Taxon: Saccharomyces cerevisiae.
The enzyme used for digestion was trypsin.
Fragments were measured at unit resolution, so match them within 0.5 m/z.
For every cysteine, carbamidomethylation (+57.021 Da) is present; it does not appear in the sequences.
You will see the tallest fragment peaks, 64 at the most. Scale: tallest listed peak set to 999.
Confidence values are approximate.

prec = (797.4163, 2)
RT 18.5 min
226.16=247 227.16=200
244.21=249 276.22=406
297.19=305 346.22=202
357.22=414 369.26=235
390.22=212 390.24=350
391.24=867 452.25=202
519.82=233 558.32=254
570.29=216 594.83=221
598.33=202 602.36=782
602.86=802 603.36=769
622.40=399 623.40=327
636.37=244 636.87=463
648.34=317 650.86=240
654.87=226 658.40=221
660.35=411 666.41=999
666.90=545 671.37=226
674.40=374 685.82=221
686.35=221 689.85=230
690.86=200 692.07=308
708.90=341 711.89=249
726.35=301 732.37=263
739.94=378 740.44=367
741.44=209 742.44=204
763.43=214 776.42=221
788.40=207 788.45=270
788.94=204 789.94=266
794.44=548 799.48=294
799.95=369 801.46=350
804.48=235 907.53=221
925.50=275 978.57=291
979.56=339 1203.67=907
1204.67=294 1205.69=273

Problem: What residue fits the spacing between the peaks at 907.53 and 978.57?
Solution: The spacing of 71.04 matches alanine (A), whose residue mass is 71.04.

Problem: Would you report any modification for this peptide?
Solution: Negative.

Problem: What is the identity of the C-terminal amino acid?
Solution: Lysine, K.

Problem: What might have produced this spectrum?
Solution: DFKPQALGDTNLFK [high]

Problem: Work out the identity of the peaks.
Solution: 622.40: y_5, 794.44: y_7 +GD, 907.53: y_8 +L, 978.57: y_9 +A, 1203.67: y_11 +PQ, 602.36: y_11++, 666.41: y_12++ +K, 739.94: y_13++ +F, 391.24: b_3 +DFK, 650.86: b_12++, 276.22: y_2-H2O, 390.22: y_3-NH3, 776.42: y_7-H2O, 598.33: b_5-H2O, 788.45: parent-H2O++, 1204.67: y_11 13C

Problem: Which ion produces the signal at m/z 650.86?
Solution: You are looking at b_12++ at m/z 650.86, which corresponds to the first 12 residues (DFKPQALGDTNL), charge 2+.

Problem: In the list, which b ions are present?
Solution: b3 and b12.

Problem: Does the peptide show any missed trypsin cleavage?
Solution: No, none.

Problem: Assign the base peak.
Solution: The peak at m/z 666.41 is assigned to y_12++, which represents the last 12 residues (KPQALGDTNLFK), charge 2+.